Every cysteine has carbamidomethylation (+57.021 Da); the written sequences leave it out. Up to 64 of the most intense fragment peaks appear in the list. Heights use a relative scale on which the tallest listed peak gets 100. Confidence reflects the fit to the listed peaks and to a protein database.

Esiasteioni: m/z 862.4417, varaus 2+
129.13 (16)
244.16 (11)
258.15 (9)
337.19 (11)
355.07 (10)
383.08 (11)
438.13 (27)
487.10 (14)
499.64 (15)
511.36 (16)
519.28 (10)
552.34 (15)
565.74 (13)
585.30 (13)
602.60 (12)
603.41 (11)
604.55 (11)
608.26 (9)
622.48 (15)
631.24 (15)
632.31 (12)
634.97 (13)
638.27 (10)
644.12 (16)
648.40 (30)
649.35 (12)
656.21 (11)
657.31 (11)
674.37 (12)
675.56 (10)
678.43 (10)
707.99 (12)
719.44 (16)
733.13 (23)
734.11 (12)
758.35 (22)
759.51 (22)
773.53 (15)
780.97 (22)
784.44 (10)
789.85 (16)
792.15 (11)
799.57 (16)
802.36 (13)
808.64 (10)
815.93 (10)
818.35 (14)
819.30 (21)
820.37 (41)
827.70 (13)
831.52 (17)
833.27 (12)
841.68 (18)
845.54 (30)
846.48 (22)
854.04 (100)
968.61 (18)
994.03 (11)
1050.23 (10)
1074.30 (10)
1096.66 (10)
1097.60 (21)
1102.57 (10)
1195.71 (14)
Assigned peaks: 438.13 (y3), 622.48 (y5), 1096.66 (y9), 1195.71 (y10), 1102.57 (b10), 129.13 (y1-H2O), 258.15 (y2-NH3), 511.36 (b5-H2O)
Putative peptide: EGTLQVEHAHLAYQK
Conf.: high, 99%
Modified residues: none
Chemical formula: C76H118N22O24
Precursor error: -0.0 ppm
Matched intensity: 11%
Backbone bonds with an ion: 4 of 14
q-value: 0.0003
Taxon: Methylorubrum extorquens

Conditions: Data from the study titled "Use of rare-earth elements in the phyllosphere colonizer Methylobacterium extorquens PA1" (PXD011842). Taxonomy: Methylorubrum extorquens PA1. Experimental condition: strain: PA1; material: bacterial cells. Digested with trypsin. Spectra were recorded on Orbitrap Fusion using HCD fragmentation. Fragment tolerance: 0.5 m/z.